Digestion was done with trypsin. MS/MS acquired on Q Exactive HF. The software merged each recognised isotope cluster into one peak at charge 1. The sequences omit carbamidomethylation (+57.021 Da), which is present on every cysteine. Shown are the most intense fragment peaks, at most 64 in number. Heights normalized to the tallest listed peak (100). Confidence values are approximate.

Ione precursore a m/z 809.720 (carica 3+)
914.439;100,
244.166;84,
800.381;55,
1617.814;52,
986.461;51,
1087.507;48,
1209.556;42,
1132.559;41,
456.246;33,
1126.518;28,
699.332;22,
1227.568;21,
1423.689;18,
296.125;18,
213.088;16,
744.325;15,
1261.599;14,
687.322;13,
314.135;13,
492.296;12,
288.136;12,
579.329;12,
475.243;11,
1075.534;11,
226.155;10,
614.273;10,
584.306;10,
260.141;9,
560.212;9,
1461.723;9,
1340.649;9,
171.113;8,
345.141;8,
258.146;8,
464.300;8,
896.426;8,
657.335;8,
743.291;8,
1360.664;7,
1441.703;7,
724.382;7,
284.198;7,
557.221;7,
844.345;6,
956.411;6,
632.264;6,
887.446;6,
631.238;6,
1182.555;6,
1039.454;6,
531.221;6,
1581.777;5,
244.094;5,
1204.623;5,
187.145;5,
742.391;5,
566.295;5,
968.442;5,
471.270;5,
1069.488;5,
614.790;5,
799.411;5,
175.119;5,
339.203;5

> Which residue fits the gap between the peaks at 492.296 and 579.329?
Delta = 87.033; match: serine (S) (residue mass 87.032).

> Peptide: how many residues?
Peptide length = 22 residues.

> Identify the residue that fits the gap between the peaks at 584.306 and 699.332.
They sit 115.026 apart, and that matches aspartate (D) (residue mass 115.027).

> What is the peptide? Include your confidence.
AVIAHSYGDPDTLTWTDQPDPK (0.99)

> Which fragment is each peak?
171.11 → b2
213.09 → DP internal
226.16 → y2-H2O
244.09 → DQ internal
244.17 → y2
260.14 → TW-CO internal
284.20 → b3
288.14 → TW internal
296.13 → PDT-H2O internal
314.14 → PDT internal
345.14 → TDQ internal
456.25 → y4
464.30 → a5
492.30 → b5
531.22 → WTDQ internal
566.30 → y5-H2O
579.33 → b6
584.31 → y5
699.33 → y6
724.38 → b7-H2O
742.39 → b7
799.41 → b8
800.38 → y7
896.43 → b9-H2O
914.44 → b9
968.44 → y17++
986.46 → y8
1087.51 → y9
1126.52 → b11
1209.56 → b12-H2O
1227.57 → b12
1340.65 → b13
1423.69 → b14-H2O
1441.70 → b14

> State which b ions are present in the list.
b2, b3, b5, b6, b7, b8, b9, b11, b12, b13 and b14.

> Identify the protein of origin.
Zinc-type alcohol dehydrogenase-like protein (SRIMR7_07040, A0ABY3YWW4), residues 3 to 24.